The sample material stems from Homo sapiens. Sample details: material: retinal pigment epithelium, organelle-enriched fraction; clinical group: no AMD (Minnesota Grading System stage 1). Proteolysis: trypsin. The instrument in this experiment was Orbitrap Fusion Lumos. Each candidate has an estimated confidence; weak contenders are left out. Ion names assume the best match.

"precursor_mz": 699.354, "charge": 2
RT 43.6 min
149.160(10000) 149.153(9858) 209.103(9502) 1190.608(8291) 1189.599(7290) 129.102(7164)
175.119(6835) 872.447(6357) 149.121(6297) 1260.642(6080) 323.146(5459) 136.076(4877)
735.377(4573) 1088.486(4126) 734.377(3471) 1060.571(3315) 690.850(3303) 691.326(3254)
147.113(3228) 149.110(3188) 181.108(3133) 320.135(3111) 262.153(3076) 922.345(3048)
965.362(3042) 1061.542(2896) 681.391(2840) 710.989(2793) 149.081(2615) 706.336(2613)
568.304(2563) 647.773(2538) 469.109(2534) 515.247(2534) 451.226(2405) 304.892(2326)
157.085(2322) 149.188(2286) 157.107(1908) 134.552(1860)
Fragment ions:
  175.119 y1 +R
  262.153 y2 +S
  706.336 y6
  1060.571 y9 +LQI
  1189.599 y10 +E
  1260.642 y11 +A
  209.103 b2 +HA
  451.226 b4 +EL
  157.107 y1-H2O
  320.135 b3-H2O
  181.108 a2
  690.850 precursor-NH3^2
  1190.608 y10 M+1
Interpretation: HAELQISDIESR
Match probability: 0.99
PTMs: none; Theoretical neutral mass: 1396.6947 Da; Matched intensity: 36%; Species: Homo sapiens; Neutral mass: 1396.693 Da; Order not fixed by the main ion series: Q5-I6, S7-E10